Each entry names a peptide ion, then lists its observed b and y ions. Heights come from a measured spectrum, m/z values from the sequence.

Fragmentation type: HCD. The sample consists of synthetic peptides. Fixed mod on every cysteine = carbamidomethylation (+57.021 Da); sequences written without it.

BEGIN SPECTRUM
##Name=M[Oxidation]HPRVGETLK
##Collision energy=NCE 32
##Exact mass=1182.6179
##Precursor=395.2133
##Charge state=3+
147.113 (460) y1
260.197 (60) y2
269.631 (30) b4++
285.102 (110) b2
361.245 (60) y3
412.198 (80) b7++
450.269 (1000) y8++
462.721 (40) b8++
518.799 (90) y9++
547.309 (70) y5
646.377 (40) y6
823.388 (50) b7
899.531 (40) y8
924.436 (50) b8
END SPECTRUM

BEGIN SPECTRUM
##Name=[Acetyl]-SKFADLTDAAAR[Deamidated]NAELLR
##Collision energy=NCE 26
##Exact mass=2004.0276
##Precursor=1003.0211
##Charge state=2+
175.119 (290) y1
258.145 (100) b2
288.203 (90) y2
401.287 (250) y3
405.213 (310) b3
476.250 (270) b4
591.277 (740) b5
704.361 (320) b6
715.410 (550) y6
805.409 (110) b7
872.495 (390) y7
920.436 (630) b8
938.500 (290) y17++
943.532 (610) y8
991.473 (110) b9
1014.569 (570) y9
1062.510 (160) b10
1085.606 (640) y10
1200.633 (600) y11
1301.681 (1000) y12
1414.765 (430) y13
1529.792 (380) y14
1600.829 (260) y15
END SPECTRUM

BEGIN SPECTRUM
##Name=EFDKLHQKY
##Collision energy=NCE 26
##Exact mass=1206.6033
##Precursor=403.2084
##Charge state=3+
182.081 (214) y1
288.150 (143) y4++
344.692 (71) y5++
408.740 (357) y6++
438.235 (143) y3
466.253 (714) y7++
513.772 (1000) b8++
539.788 (286) y8++
575.294 (143) y4
END SPECTRUM

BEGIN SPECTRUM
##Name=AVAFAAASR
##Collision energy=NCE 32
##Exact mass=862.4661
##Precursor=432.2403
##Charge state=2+
171.113 (570) b2
175.119 (90) y1
242.150 (210) b3
262.151 (30) y2
311.669 (20) y6++
333.188 (100) y3
404.225 (290) y4
475.262 (610) y5
622.331 (450) y6
693.368 (1000) y7
792.436 (10) y8
END SPECTRUM

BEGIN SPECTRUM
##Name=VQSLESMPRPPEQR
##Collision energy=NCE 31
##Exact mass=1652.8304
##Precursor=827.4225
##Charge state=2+
175.119 (440) y1
228.134 (250) b2
303.178 (1000) y2
315.166 (150) b3
440.243 (130) y7++
505.764 (40) y8++
549.280 (510) y9++
626.326 (550) y5
713.859 (70) y12++
777.888 (40) y13++
879.480 (60) y7
1028.519 (300) b9
1351.667 (430) b12
1479.726 (120) b13
END SPECTRUM

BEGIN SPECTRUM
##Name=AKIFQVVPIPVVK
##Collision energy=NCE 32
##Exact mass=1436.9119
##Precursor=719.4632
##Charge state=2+
147.113 (140) y1
200.139 (540) b2
246.181 (280) y2
313.223 (340) b3
345.250 (30) y3
393.747 (20) b7++
442.302 (1000) y4
460.292 (120) b4
498.816 (20) b9++
547.342 (60) b10++
555.386 (30) y5
588.350 (80) b5
652.439 (820) y6
683.945 (50) y12++
687.419 (160) b6
751.508 (420) y7
786.487 (280) b7
850.576 (320) y8
883.540 (40) b8
978.635 (240) y9
996.624 (330) b9
1093.677 (20) b10
1125.703 (500) y10
1192.745 (90) b11
1238.787 (190) y11
1291.814 (30) b12
END SPECTRUM

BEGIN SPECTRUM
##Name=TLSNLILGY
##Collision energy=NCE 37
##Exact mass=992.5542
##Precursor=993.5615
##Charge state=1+
182.081 (62) y1
215.139 (938) b2
239.103 (86) y2
302.171 (210) b3
352.187 (49) y3
416.214 (531) b4
529.298 (1000) b5
578.355 (25) y5
642.382 (99) b6
END SPECTRUM

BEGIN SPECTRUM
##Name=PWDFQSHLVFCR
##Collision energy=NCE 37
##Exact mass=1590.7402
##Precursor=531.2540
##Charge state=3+
175.119 (250) y1
284.139 (190) b2
335.150 (170) y2
399.166 (230) b3
416.218 (190) y6++
449.696 (80) b7++
459.734 (110) y7++
482.218 (590) y3
506.238 (40) b8++
523.764 (30) y8++
546.235 (50) b4
581.286 (1000) y4
597.298 (140) y9++
654.811 (160) y10++
674.293 (40) b5
694.370 (960) y5
747.851 (90) y11++
761.325 (40) b6
831.429 (430) y6
898.384 (30) b7
918.461 (620) y7
1046.520 (190) y8
1193.588 (90) y9
1308.615 (70) y10
END SPECTRUM

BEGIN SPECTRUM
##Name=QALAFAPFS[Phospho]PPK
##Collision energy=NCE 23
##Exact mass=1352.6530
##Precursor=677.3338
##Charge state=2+
147.113 (110) y1
200.103 (250) b2
313.187 (310) b3
341.218 (240) y3
384.224 (240) b4
485.725 (80) y8++
531.293 (120) b5
602.330 (180) b6
752.338 (1000) y6
823.375 (760) y7
970.443 (630) y8
1041.480 (500) y9
1154.565 (290) y10
END SPECTRUM

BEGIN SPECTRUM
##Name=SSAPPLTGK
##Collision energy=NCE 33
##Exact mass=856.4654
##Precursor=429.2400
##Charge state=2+
147.113 (90) y1
175.071 (150) b2
204.134 (50) y2
246.108 (10) b3
258.163 (50) y5++
305.182 (210) y3
306.689 (430) y6++
418.266 (50) y4
515.319 (600) y5
612.372 (1000) y6
683.409 (160) y7
770.441 (20) y8
END SPECTRUM

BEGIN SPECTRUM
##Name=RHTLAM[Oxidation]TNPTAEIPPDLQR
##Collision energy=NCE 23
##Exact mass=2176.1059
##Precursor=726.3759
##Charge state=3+
363.201 (40) y6++
471.235 (20) b8++
570.285 (20) b10++
605.803 (20) b11++
618.833 (10) y11++
670.325 (250) b12++
725.394 (190) y6
726.372 (1000) b6
726.867 (740) b13++
941.462 (20) b8
967.521 (10) y8
1038.558 (10) y9
END SPECTRUM

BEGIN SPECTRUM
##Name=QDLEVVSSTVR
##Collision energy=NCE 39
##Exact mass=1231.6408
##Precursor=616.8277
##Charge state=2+
175.119 (480) y1
244.093 (410) b2
274.187 (50) y2
357.177 (310) b3
462.267 (150) y4
486.219 (40) b4
549.299 (800) y5
648.367 (1000) y6
747.436 (800) y7
876.479 (610) y8
989.563 (400) y9
1104.589 (150) y10
END SPECTRUM

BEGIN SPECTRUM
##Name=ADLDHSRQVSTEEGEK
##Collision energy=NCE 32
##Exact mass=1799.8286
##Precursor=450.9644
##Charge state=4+
147.113 (530) y1
187.071 (320) b2
276.155 (90) y2
300.155 (20) b3
333.177 (570) y3
398.191 (50) b7++
415.182 (20) b4
447.213 (30) b12+++
462.219 (1000) y4
462.892 (200) y12+++
490.227 (40) b13+++
501.234 (150) y13+++
511.754 (330) b9++
538.929 (100) y14+++
552.248 (120) b15+++
555.270 (310) b10++
577.271 (340) y15+++
581.789 (40) y10++
591.262 (190) y5
605.794 (110) b11++
625.305 (260) y11++
670.315 (80) b12++
692.310 (160) y6
693.834 (210) y12++
734.837 (30) b13++
751.348 (220) y13++
779.342 (130) y7
795.374 (40) b7
878.410 (20) y8
923.433 (60) b8
END SPECTRUM